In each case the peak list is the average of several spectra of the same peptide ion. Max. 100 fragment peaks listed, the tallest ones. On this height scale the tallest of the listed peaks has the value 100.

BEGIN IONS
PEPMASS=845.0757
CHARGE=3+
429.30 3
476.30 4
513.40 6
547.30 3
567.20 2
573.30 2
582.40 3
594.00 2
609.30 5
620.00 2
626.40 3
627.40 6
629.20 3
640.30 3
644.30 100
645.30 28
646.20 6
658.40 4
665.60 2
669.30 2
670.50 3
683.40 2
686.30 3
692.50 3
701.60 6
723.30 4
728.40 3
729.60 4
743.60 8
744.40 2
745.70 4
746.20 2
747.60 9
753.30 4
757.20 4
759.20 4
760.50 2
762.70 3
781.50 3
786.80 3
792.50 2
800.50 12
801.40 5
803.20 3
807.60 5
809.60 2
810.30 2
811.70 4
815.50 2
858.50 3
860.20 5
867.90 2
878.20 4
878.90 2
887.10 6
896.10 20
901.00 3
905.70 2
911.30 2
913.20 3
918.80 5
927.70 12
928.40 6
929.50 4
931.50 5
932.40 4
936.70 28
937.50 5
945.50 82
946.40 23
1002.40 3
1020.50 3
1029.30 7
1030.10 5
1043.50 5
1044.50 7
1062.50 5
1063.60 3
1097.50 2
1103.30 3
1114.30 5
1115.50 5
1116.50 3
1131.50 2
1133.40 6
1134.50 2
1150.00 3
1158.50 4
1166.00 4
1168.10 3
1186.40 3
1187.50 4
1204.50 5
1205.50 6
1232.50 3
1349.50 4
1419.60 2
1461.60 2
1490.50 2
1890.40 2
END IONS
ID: AQQTTQTTTTAAGSAADQGVPASGQGK
Conf.: 99%
PTMs: none; Elemental formula: C101H169N33O43; Bond coverage: 14 of 26; Protein: Membrane protein insertase YidC (yidC, P25714); Taxon: Escherichia coli; Order not fixed by the main ion series: A1-T4, T5-Q6, G13-A15, S23-K27
Interpreted peaks:
644.30 y7
945.50 b20 2+
936.70 b20-H2O 2+
645.30 y7 isotope
896.10 b19 2+
800.50 y9
743.60 y8
1133.40 b11
928.40 y10
801.40 y9 isotope
1204.50 b12
1062.50 b10
1043.50 y11
476.30 y5
929.50 y10 isotope
759.20 b7
658.40 b6
1187.50 b12-NH3
1063.60 b10 isotope
547.30 y6
640.30 b6-H2O
429.30 b4
1134.50 b11 isotope
1419.60 b15
744.40 y8 isotope

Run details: Species of origin: Escherichia coli. These are CID spectra. Fragment tolerance: 0.5 m/z.